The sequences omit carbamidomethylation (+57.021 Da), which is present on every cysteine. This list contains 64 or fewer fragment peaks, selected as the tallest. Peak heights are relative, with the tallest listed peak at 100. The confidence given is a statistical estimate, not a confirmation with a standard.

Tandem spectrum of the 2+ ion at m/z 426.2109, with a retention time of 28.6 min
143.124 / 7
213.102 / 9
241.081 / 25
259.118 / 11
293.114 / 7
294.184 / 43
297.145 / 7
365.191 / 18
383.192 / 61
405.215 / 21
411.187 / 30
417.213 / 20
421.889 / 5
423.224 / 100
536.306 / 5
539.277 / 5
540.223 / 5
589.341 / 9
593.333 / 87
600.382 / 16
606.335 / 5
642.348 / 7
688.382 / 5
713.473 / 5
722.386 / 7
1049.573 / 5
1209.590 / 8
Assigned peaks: y2 +FK 294.184, y3 +E 423.224, y4 +I 536.306, y5 +G 593.333, y6 +E 722.386, y3-H2O 405.215, b2-H2O 241.081, b4-H2O 411.187, b5-H2O 540.223, parent-H2O^2 417.213
Likeliest peptide: EEGIEFK (prob. 99%)
PTMs: none; Calculated monoisotopic mass: 850.4072 Da; Precursor error: -0.0 ppm; Bond coverage: 5 of 6; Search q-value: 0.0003; Protein: Dihydrolipoyl dehydrogenase, mitochondrial (Dld, O08749); Taxon: Mus musculus; Measured neutral mass: 850.407 Da; Residues whose order the peaks leave open: F6-K7

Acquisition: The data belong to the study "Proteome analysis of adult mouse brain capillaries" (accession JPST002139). In terms of species, the sample is from Mus musculus. The sample: time: adult. The peptides result from digestion with trypsin. Mass spectrometer used: TripleTOF 5600.